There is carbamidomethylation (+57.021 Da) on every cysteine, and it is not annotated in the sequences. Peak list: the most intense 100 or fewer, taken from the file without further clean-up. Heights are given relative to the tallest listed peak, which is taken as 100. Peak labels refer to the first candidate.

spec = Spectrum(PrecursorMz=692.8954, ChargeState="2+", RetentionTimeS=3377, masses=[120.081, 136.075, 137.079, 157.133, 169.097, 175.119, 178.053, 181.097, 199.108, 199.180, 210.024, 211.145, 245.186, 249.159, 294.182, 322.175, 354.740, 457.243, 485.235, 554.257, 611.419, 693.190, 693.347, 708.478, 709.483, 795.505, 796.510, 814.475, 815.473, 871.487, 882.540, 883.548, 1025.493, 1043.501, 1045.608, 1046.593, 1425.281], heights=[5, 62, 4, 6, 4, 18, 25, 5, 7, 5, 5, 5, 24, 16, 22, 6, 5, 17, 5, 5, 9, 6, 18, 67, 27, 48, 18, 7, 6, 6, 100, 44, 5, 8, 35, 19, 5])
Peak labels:
y1	175.119
y5	611.419
y6	708.478
y6++	354.740
y7	795.505
y8	882.540
y9	1045.608
b3-H2O	322.175
b4-H2O	485.235
a2	199.108
int. PL	211.145
Y immonium	136.075
Y immonium M+1	137.079
y6 M+1	709.483
y7 M+1	796.510
y8 M+1	883.548
Match: EPLYSSPPLLLR
Match probability: 99%
Modifications: none; Formula: C65H105N15O18; Precursor error: +0.0 ppm; Share of listed intensity explained: 68%; Backbone bonds with an ion: 6 of 11; From protein: 3-hydroxybutyryl-CoA dehydrogenase (RAM_46290, A0A9R0P7E9)

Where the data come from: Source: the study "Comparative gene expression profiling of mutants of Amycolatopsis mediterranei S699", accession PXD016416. The material is from Amycolatopsis mediterranei S699. Conditions of this sample: material: cells. Digest: trypsin. What were the spectra measured on? Q Exactive.